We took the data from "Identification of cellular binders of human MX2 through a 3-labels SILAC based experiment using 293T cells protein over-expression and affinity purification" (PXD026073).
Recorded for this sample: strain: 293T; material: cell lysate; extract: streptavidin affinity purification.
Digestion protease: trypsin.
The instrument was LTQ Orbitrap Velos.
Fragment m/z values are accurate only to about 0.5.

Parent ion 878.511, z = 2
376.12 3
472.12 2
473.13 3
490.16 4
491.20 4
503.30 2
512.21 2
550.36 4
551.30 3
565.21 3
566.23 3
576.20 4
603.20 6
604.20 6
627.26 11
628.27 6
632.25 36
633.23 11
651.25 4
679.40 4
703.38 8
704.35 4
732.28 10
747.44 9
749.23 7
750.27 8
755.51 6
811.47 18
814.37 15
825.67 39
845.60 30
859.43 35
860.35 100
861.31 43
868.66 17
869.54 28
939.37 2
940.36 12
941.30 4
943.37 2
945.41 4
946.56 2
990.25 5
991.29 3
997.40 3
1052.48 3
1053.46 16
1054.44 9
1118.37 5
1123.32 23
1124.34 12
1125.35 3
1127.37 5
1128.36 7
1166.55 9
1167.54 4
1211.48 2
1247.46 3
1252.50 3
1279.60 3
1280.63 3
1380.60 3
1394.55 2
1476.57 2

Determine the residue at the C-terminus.
Arginine (R)

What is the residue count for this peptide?
15 residues in total.

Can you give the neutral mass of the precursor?
Evaluating 2 × (m/z − 1.00728) gives 1755.007 Da.

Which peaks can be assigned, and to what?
{"811.47": "y7", "940.36": "y8 +E", "1053.46": "y9 +I", "1166.55": "y10 +I", "1279.60": "y11 +L", "755.51": "y13^2 +ET", "376.12": "b3 +NK[Label:2H(4)]E", "703.38": "b6 +TLI", "945.41": "b8 +IE", "869.54": "prec-H2O^2", "704.35": "b6 13C", "941.30": "y8 13C", "946.56": "b8 13C", "1054.44": "y9 13C", "1167.54": "y10 13C", "1280.63": "y11 13C"}

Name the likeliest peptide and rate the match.
  NK[Label:2H(4)]ETLIIEPEK[Label:2H(4)]NASR[Label:13C(6)] 0.99

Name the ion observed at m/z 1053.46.
You are looking at y9 at m/z 1053.46, which corresponds to the last 9 residues (IEPEKNASR), charge 1+.

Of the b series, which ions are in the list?
b3, b6 and b8.